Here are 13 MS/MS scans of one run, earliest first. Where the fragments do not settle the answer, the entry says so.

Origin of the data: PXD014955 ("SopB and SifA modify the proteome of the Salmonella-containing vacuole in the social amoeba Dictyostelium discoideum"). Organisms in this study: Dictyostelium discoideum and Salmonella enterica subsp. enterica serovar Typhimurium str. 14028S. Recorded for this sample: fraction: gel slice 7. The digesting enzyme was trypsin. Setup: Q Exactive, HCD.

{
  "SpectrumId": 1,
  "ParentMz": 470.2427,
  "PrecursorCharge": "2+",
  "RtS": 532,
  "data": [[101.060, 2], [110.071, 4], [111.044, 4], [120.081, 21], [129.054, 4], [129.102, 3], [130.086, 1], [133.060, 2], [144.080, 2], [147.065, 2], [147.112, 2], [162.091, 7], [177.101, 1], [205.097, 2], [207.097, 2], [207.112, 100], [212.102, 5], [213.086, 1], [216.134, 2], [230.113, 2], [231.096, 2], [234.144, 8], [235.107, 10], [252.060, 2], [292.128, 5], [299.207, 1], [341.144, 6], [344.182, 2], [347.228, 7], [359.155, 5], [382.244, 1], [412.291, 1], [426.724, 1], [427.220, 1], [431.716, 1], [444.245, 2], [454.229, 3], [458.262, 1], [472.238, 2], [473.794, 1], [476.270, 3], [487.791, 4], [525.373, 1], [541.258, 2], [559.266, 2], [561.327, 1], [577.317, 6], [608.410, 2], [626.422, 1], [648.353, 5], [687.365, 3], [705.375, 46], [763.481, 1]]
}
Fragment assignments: 147.11 is y1 +K, 234.14 is y2 +S, 347.23 is y3 +L, 476.27 is y4 +E, 577.32 is y5 +T, 648.35 is y6 +A, 705.38 is y7 +G, 426.72 is y8^2+ +F, 235.11 is b2 +SF, 292.13 is b3 +G, 129.10 is y1-18, 130.09 is y1-17, 216.13 is y2-18, 458.26 is y4-18, 687.37 is y7-18, 207.11 is a2, 177.10 is int(FG-28), 205.10 is int(FG), 212.10 is int(GAT-18), 213.09 is int(TE-18), 230.11 is int(GAT), 231.10 is int(TE), 344.18 is int(TEL), 359.16 is int(GATE), 120.08 is imm. F
Shortlist: {"SFGATELSK": "99%"}
Formula: C41H66N10O15 | Matched intensity: 79% | Order not fixed by the main ion series: none

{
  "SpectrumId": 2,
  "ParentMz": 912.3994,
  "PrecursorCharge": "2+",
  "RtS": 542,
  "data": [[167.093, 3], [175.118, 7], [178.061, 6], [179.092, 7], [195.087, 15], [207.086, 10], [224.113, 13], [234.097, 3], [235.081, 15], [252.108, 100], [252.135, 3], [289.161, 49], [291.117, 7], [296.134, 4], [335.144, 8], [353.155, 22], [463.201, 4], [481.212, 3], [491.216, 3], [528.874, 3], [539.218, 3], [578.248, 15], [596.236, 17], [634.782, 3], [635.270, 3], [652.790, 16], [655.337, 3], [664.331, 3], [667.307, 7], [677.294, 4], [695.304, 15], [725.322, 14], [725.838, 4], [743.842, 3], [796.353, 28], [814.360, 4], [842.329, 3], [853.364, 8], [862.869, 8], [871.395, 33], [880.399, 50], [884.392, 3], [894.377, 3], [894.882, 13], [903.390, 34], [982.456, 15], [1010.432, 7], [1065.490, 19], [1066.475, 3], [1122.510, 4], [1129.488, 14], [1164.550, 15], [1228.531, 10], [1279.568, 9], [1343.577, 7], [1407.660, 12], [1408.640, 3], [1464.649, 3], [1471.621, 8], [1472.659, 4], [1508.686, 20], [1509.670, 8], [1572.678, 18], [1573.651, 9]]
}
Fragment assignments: 175.12 is y1 +R, 289.16 is y2 +N, 491.22 is y4 +SD, 578.25 is y5 +S, 725.32 is y6 +F, 796.35 is y7 +A, 982.46 is y9 +SV, 1129.49 is y10 +M[Oxidation], 1343.58 is y12 +DV, 1471.62 is y13 +Q, 1572.68 is y14 +T, 252.11 is b2 +[Carbamidomethyl]-GH, 353.16 is b3 +T, 481.21 is b4 +Q, 596.24 is b5 +D, 695.30 is b6 +V, 842.33 is b7 +M[Oxidation], 1065.49 is y10-64, 1164.55 is y11-64, 1508.69 is y14-64, 234.10 is b2-18, 335.14 is b3-18, 463.20 is b4-18, 677.29 is b6-18, 1010.43 is b9-18, 1228.53 is b11-18, 224.11 is a2, 667.31 is a6, 880.40 is precursor-64^2+, 903.39 is precursor-18^2+
Shortlist: {"[Carbamidomethyl]-GHTQDVM[Oxidation]SVAFSSDNR": "45%", "GH[Carbamidomethyl]TQDVM[Oxidation]SVAFSSDNR": "30%"}

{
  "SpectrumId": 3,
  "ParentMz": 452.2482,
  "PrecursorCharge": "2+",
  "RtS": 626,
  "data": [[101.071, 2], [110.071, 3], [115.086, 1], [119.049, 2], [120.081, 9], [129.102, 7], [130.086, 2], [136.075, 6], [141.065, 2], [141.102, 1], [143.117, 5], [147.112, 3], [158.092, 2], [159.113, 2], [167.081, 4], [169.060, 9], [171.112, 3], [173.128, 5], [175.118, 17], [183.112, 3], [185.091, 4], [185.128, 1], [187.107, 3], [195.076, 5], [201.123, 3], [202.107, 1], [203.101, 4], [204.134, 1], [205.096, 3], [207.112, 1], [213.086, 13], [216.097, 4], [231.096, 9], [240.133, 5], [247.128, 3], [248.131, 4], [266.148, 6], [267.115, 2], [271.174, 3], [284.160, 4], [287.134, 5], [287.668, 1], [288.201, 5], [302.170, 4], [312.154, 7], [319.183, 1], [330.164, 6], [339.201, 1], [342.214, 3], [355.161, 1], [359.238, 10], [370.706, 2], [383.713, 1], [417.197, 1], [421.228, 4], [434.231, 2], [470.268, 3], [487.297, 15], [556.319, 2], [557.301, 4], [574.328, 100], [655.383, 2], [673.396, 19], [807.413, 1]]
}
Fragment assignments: 175.12 is y1 +R, 288.20 is y2 +L, 359.24 is y3 +A, 487.30 is y4 +Q, 574.33 is y5 +S, 287.67 is y5^2+, 673.40 is y6 +V, 231.10 is b2 +[Formyl]-TT, 330.16 is b3 +V, 417.20 is b4 +S, 158.09 is y1-17, 271.17 is y2-17, 342.21 is y3-17, 470.27 is y4-17, 556.32 is y5-18, 557.30 is y5-17, 655.38 is y6-18, 213.09 is b2-18, 312.15 is b3-18, 203.10 is a2, 302.17 is a3, 159.11 is int(VS-28), 173.13 is int(TV-28), 183.11 is int(TV-18), 185.13 is int(AL), 187.11 is int(VS), 201.12 is int(TV), 216.10 is int(SQ), 287.13 is int(SQA), 101.07 is imm. Q
Shortlist: {"[Formyl]-TTVSQALR": "80%"}

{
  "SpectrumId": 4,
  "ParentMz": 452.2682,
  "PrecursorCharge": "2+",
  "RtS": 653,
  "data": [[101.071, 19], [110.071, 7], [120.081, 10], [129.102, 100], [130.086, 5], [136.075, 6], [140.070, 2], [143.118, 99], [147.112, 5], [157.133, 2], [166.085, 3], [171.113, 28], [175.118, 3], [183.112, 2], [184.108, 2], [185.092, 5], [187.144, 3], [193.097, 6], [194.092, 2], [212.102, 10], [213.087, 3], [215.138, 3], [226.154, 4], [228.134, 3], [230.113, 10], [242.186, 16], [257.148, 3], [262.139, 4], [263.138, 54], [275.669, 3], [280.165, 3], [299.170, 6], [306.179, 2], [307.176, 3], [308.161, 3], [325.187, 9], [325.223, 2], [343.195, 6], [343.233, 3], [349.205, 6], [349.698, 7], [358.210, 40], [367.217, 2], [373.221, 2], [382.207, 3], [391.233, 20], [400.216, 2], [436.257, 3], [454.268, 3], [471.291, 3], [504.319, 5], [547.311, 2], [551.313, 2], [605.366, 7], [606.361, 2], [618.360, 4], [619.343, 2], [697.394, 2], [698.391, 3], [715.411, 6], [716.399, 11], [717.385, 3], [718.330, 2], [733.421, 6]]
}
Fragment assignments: 166.09 is y1 +F, 263.14 is y2 +P, 391.23 is y3 +K, 504.32 is y4 +L, 605.37 is y5 +T, 733.42 is y6 +Q, 367.22 is y6^2+, 171.11 is b2 +AV, 299.17 is b3 +Q, 400.22 is b4 +T, 373.22 is y3-18, 715.41 is y6-18, 716.40 is y6-17, 358.21 is y6-18^2+, 382.21 is b4-18, 143.12 is a2, 187.14 is int(TL-28), 212.10 is int(QT-18), 215.14 is int(TL), 226.15 is int(KP), 228.13 is int(VQ), 230.11 is int(QT), 242.19 is int(LK), 325.19 is int(QTL-18), 325.22 is int(TLK-18), 343.20 is int(QTL), 343.23 is int(TLK), 471.29 is int(QTLK), 101.07 is imm. Q, 120.08 is imm. F
Shortlist: {"AVQTLKPF": "99%"}
Formula: C43H70N10O11 | Matched intensity: 65% | Order not fixed by the main ion series: A1-V2

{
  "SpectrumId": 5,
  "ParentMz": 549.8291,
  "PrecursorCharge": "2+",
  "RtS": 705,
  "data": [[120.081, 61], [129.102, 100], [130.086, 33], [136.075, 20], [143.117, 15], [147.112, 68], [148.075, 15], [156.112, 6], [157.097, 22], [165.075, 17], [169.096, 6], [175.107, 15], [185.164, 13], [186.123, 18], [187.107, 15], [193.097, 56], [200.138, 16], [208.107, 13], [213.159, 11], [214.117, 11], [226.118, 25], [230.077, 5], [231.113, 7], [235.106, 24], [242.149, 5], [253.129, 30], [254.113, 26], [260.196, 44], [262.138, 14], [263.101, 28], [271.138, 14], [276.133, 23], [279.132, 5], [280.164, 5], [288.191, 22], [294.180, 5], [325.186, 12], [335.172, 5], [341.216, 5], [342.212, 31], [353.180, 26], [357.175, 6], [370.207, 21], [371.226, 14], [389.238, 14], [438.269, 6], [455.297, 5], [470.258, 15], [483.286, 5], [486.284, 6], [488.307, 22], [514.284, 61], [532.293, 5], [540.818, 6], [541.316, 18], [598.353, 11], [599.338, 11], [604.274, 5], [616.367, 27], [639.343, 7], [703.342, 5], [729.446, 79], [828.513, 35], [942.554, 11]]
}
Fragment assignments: 147.11 is y1 +K, 260.20 is y2 +L, 389.24 is y3 +E, 488.31 is y4 +V, 616.37 is y5 +Q, 729.45 is y6 +I, 828.51 is y7 +V, 942.55 is y8 +N, 157.10 is b1 +[Formyl]-K, 271.14 is b2 +N, 370.21 is b3 +V, 483.29 is b4 +I, 242.15 is b4^2+, 130.09 is y1-17, 371.23 is y3-18, 598.35 is y5-18, 599.34 is y5-17, 253.13 is b2-18, 254.11 is b2-17, 353.18 is b3-17, 129.10 is a1, 342.21 is a3, 455.30 is a4, 540.82 is precursor-18^2+, 541.32 is precursor-17^2+, 185.16 is int(VI-28), 186.12 is int(NV-28), 213.16 is int(VI), 214.12 is int(NV), 341.22 is int(VIQ), 357.18 is int(QVE), 470.26 is int(IQVE)
Shortlist: {"[Formyl]-KNVIQVELK": "90%"}
Formula: C49H87N13O15 | Matched intensity: 59% | Order not fixed by the main ion series: none

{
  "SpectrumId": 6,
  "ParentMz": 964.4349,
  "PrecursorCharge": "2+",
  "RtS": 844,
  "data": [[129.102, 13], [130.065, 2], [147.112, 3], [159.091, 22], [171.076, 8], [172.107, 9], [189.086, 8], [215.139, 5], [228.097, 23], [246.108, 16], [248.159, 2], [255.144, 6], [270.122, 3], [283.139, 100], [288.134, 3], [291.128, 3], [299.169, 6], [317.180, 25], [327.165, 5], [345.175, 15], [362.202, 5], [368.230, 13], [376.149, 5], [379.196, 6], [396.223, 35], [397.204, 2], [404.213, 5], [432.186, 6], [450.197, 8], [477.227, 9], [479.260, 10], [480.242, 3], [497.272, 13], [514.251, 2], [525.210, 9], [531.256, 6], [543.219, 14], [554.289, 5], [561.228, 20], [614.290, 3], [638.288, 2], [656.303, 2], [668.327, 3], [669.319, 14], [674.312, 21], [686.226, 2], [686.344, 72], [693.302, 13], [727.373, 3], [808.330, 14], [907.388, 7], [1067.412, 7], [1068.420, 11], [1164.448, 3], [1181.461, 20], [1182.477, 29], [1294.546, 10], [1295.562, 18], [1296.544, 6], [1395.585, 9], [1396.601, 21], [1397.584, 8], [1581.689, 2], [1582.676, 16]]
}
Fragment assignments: 147.11 is y1 +K, 248.16 is y2 +T, 362.20 is y3 +N, 477.23 is y4 +D, 693.30 is y6 +SE, 808.33 is y7 +D, 907.39 is y8 +V, 1067.41 is y9 +C[Carbamidomethyl], 1181.46 is y10 +N, 1294.55 is y11 +I, 1395.59 is y12 +T, 1581.69 is y13 +W, 189.09 is b2 +ST, 246.11 is b3 +G, 345.18 is b4 +V, 531.26 is b5 +W, 129.10 is y1-18, 525.21 is y9-18^2+, 1164.45 is y10-17, 171.08 is b2-18, 228.10 is b3-18, 327.17 is b4-18, 614.29 is b6-18, 727.37 is b7-18, 317.18 is a4, 159.09 is imm. W, 1068.42 is y9 13C
Shortlist: {"STGVWTINC[Carbamidomethyl]VDSEDNTK at M+2": "99%"}
Formula: C79H124N22O32S | Matched intensity: 35% | Order not fixed by the main ion series: S1-T2, S12-E13

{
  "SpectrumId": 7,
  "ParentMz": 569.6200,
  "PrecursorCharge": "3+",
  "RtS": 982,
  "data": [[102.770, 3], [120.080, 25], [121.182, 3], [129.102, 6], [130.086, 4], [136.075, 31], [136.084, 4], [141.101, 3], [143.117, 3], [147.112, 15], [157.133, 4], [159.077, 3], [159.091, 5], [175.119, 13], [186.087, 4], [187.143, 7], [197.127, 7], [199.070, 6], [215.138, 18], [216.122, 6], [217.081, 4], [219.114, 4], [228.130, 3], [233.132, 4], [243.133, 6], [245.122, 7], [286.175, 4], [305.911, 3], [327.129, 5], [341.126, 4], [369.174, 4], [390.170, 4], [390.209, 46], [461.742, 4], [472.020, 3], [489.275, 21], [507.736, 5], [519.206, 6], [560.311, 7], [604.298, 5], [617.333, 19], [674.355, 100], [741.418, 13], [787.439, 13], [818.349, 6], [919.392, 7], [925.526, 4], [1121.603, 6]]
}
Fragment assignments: 175.12 is y1 +R, 390.21 is y4 +GAS, 489.28 is y5 +V, 560.31 is y6 +A, 617.33 is y7 +G, 674.36 is y8 +G, 787.44 is y9 +L, 390.17 is b3 +M[Oxidation]LE, 519.21 is b4 +E, 818.35 is b7 +LAD, 919.39 is b8 +T, 245.12 is y2-17, 197.13 is b2-64, 233.13 is a2, 159.08 is int(AS), 186.09 is int(GGA), 187.14 is int(TL-28), 199.07 is int(DT-18), 215.14 is int(TL), 217.08 is int(DT), 243.13 is int(LE)
Shortlist: {"M[Oxidation]LEELADTLGGAVGASR at M+1": "99%"}
Formula: C70H120N20O27S | Matched intensity: 63% | Order not fixed by the main ion series: M1-E3, L5-D7, G14-S16

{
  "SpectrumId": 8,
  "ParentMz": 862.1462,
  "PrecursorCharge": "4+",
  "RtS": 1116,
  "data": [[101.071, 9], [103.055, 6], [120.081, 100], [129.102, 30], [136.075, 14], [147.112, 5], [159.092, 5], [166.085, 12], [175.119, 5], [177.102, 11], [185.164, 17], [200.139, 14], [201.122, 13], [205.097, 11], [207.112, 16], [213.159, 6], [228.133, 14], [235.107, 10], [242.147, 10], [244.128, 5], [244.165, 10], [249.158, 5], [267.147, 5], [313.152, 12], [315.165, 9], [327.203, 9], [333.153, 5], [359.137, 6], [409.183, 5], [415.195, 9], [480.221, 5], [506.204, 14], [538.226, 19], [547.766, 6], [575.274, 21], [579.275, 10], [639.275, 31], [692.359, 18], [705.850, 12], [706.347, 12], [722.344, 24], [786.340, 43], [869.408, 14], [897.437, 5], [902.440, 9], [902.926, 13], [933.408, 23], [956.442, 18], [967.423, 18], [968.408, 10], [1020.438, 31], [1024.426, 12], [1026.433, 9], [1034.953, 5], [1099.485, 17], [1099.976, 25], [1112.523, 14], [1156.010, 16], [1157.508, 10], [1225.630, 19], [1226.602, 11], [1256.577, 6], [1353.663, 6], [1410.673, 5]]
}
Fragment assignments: 175.12 is y1 +R, 409.18 is y3 +M[Oxidation]S, 205.10 is y3^2+, 538.23 is y4 +E, 639.28 is y5 +T, 786.34 is y6 +F, 933.41 is y7 +F, 1020.44 is y8 +S, 200.14 is b2 +KA, 315.17 is b3 +D, 579.28 is b5 +TY, 692.36 is b6 +L, 967.42 is b8 +C[Carbamidomethyl]D, 1024.43 is b9 +G, 1034.95 is b19^2+, 1099.49 is b20^2+ +E, 1156.01 is b21^2+ +L, 575.27 is y5-64, 722.34 is y6-64, 869.41 is y7-64, 956.44 is y8-64, 1026.43 is b19-17^2+, 201.12 is int(TV), 207.11 is int(SF-28), 235.11 is int(SF), 244.13 is int(KD), 120.08 is imm. F, 136.08 is imm. Y
Shortlist: {"KADTYLC[Carbamidomethyl]DGPSDSTVTNKDELISFFTEM[Oxidation]SR at M+2": "99%"}
Formula: C146H227N37O55S2 | Matched intensity: 59% | Order not fixed by the main ion series: K1-A2, T4-Y5, C7-D8, P10-D19, M28-S29

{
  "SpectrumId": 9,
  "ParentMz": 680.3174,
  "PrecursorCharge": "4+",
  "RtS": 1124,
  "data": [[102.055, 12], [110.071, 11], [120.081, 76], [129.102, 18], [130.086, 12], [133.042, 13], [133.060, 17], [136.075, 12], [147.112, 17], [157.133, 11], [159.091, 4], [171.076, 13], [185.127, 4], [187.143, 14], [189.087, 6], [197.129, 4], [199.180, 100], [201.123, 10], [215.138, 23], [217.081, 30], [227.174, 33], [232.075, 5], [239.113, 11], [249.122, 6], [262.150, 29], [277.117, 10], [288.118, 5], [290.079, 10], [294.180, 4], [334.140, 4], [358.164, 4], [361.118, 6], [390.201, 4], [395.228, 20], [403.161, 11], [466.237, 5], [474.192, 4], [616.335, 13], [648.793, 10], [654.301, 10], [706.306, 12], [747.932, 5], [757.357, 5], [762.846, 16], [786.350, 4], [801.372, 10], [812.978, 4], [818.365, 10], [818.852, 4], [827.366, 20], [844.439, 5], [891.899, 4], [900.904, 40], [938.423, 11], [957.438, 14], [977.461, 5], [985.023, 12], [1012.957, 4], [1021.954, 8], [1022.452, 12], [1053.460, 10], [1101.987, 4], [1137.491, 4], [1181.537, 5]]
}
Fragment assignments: 147.11 is y1 +K, 294.18 is y2 +F, 395.23 is y3 +T, 654.30 is y6 +SGD, 801.37 is y7 +F, 938.42 is y8 +H, 1053.46 is y9 +D, 1181.54 is y10 +K, 648.79 is y11^2+ +D, 706.31 is y12^2+ +D, 762.85 is y13^2+ +L, 827.37 is y14^2+ +E, 900.90 is y15^2+ +F, 957.44 is y16^2+ +L, 1021.95 is y17^2+ +E, 1101.99 is y18^2+ +C[Carbamidomethyl], 1137.49 is y19^2+ +A, 227.17 is b2 +LL, 129.10 is y1-18, 130.09 is y1-17, 818.37 is y14-18^2+, 818.85 is y14-17^2+, 891.90 is y15-18^2+, 1012.96 is y17-18^2+, 199.18 is a2, 187.14 is int(LT-28), 189.09 is int(TD-28), 197.13 is int(LT-18), 215.14 is int(LT), 217.08 is int(TD), 232.08 is int(AC[Carbamidomethyl]), 249.12 is int(TF), 277.12 is int(FE), 288.12 is int(TDA), 290.08 is int(C[Carbamidomethyl]E), 361.12 is int(AC[Carbamidomethyl]E), 390.20 is int(ELF), 403.16 is int(C[Carbamidomethyl]EL), 102.06 is imm. E, 110.07 is imm. H, 120.08 is imm. F, 133.04 is imm. C(cam), 1022.45 is y17^2+ 13C
Shortlist: {"LLTDAC[Carbamidomethyl]ELFELDDKDHFSGDTFK at M+2": "99%"}
Formula: C120H178N28O42S | Matched intensity: 78% | Order not fixed by the main ion series: T3-D4, S18-D20

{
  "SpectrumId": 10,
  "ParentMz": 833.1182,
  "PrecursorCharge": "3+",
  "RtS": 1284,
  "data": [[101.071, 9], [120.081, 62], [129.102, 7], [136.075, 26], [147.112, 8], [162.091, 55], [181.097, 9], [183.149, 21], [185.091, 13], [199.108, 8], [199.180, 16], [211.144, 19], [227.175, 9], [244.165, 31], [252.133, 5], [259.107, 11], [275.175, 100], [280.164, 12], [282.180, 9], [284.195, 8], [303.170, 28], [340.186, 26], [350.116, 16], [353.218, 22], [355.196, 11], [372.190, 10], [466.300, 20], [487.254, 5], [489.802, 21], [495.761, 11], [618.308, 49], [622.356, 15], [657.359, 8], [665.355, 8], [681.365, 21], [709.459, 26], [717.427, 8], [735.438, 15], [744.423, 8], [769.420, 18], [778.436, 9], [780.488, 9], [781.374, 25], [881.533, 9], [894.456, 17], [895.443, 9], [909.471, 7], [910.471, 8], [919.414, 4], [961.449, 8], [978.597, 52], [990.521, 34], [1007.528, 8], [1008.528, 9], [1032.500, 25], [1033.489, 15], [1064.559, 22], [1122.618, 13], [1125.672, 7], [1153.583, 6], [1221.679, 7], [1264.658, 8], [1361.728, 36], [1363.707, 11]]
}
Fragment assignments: 147.11 is y1 +K, 244.17 is y2 +P, 709.46 is y7, 780.49 is y8 +A, 881.53 is y9 +T, 978.60 is y10 +P, 489.80 is y10^2+, 1125.67 is y11 +F, 227.18 is b2 +II, 284.20 is b3 +G, 961.45 is b9, 1032.50 is b10 +A, 129.10 is y1-18, 199.18 is a2, 282.18 is int(API), 340.19 is int(PIE), 353.22 is int(APAL), 466.30 is int(PALAI), 487.25 is int(PIEF), 101.07 is imm. Q, 120.08 is imm. F, 136.08 is imm. Y
Shortlist: {"IIGYADAEQAPIEFPTAPALAIPK at M+1": "90%"}
Formula: C117H182N26O34 | Matched intensity: 36% | Order not fixed by the main ion series: Y4-Q9, P11-E13, P18-I22

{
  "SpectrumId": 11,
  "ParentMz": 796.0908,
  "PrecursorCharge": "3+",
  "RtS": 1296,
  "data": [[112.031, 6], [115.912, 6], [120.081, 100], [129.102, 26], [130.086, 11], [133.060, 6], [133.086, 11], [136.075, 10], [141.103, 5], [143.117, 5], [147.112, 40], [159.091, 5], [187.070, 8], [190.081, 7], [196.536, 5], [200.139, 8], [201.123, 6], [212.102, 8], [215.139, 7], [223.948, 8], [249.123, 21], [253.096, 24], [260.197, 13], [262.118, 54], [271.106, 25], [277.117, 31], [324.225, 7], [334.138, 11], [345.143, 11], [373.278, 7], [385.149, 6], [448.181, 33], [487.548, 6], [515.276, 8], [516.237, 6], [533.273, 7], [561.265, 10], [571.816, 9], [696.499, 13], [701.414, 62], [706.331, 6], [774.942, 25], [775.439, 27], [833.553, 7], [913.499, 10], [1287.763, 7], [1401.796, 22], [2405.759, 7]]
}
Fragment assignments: 147.11 is y1 +K, 260.20 is y2 +I, 373.28 is y3 +L, 696.50 is y6 +PLL, 833.55 is y7 +H, 1401.80 is y12, 701.41 is y12^2+, 774.94 is y13^2+ +F, 187.07 is b2 +AD, 334.14 is b3 +F, 448.18 is b4 +N, 561.27 is b5 +I, 129.10 is y1-18, 130.09 is y1-17, 533.27 is a5, 212.10 is int(PN), 249.12 is int(FE-28), 262.12 is int(FN), 277.12 is int(FE), 324.23 is int(PLL), 120.08 is imm. F, 775.44 is y13^2+ 13C
Shortlist: {"ADFNIFEFPNTQQHPLLLIK at M+1": "99%"}
Formula: C113H169N27O30 | Matched intensity: 71% | Order not fixed by the main ion series: A1-D2, F6-E7, P9-Q13, P15-L17

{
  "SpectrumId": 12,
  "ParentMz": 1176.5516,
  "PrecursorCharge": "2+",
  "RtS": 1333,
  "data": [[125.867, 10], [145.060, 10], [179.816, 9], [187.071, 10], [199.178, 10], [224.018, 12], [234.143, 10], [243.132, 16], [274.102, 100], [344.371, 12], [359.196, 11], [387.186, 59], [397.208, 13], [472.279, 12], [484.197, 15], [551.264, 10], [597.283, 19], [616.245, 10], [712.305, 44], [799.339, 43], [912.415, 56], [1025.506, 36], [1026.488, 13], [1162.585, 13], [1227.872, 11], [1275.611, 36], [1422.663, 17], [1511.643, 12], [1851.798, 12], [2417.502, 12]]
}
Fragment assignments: 234.14 is y2 +SK, 397.21 is y3 +Y, 712.31 is y6 +GEE, 799.34 is y7 +S, 912.42 is y8 +L, 1025.51 is y9 +I, 1275.61 is y11 +SY, 1422.66 is y12 +F, 1851.80 is y16, 145.06 is b2 +SG, 274.10 is b3 +E, 387.19 is b4 +L, 597.28 is b6-17, 187.07 is int(GE), 243.13 is int(EL)
Shortlist: {"SGELLNADEFSYILSGEEYSK at M+1": "99%"}
Formula: C104H155N23O39 | Matched intensity: 74% | Order not fixed by the main ion series: S1-G2, N6-E9, S11-Y12, G16-E18, S20-K21

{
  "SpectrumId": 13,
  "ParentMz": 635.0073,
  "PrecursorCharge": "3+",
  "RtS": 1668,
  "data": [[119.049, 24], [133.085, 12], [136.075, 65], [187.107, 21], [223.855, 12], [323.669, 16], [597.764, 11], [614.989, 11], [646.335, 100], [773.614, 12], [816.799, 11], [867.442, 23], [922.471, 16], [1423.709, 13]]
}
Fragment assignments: no assignments
Shortlist: unidentified